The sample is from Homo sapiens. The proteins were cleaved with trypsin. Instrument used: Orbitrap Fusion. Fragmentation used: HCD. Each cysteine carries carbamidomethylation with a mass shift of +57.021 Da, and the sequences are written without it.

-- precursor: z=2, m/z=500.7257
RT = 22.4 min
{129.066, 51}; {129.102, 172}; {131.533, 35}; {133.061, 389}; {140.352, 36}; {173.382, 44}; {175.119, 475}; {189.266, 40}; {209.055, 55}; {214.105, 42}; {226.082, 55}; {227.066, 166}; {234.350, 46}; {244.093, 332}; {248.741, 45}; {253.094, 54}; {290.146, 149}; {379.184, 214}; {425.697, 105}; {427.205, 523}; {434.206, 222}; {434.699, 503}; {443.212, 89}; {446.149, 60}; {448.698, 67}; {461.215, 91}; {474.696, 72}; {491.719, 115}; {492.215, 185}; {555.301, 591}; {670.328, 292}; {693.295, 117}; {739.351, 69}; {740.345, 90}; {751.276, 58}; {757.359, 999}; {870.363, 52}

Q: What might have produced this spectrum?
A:
  DQSDKHDR (prob. 99%)

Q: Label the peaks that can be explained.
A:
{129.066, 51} ?; {129.102, 172} ?; {131.533, 35} ?; {133.061, 389} ?; {140.352, 36} ?; {173.382, 44} ?; {175.119, 475} y(1); {189.266, 40} ?; {209.055, 55} ?; {214.105, 42} ?; {226.082, 55} b(2)-H2O; {227.066, 166} b(2)-NH3; {234.350, 46} ?; {244.093, 332} b(2); {248.741, 45} ?; {253.094, 54} int(HD); {290.146, 149} y(2); {379.184, 214} y(6)^2+; {425.697, 105} ?; {427.205, 523} y(3); {434.206, 222} y(7)-H2O^2+; {434.699, 503} y(7)-NH3^2+; {443.212, 89} y(7)^2+; {446.149, 60} b(4); {448.698, 67} ?; {461.215, 91} ?; {474.696, 72} ?; {491.719, 115} precursor-H2O^2+; {492.215, 185} precursor-NH3^2+; {555.301, 591} y(4); {670.328, 292} y(5); {693.295, 117} b(6)-H2O; {739.351, 69} y(6)-H2O; {740.345, 90} ?; {751.276, 58} ?; {757.359, 999} y(6); {870.363, 52} ?

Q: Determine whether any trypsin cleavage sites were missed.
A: n = 1; after K5.

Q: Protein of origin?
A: Pre-mRNA-splicing factor 38B (PRPF38B, Q5VTL8), residues 517 to 524.